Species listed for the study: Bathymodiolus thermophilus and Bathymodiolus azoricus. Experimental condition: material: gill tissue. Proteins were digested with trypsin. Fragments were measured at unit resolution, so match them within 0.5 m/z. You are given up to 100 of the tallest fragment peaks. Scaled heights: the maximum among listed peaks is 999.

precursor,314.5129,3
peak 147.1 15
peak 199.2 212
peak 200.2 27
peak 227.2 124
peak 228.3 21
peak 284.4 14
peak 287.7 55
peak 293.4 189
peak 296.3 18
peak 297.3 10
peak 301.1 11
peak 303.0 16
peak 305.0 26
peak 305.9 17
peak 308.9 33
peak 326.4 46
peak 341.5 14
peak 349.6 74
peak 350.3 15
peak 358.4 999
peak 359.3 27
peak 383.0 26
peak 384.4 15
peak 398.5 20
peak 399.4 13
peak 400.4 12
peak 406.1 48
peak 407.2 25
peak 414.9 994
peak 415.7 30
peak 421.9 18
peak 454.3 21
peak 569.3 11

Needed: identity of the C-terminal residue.
Lysine [K].

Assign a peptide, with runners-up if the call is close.
LLNM[+15.9949]GLHK
Match confidence: 0.99

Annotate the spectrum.
199.2 a2 or y3^2+
227.2 b2
358.4 y6^2+
398.5 b7^2+
414.9 y7^2+
454.3 y4

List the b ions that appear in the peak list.
b2 and b7.

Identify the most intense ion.
The ion observed at m/z 358.4 is y6^2+. It represents the last 6 residues (NMGLHK), charge 2+.

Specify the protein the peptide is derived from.
AprA (aprA, A8JZM3, Bathymodiolus thermophilus), residues 533 to 540; number of other genes with the same peptide: 1.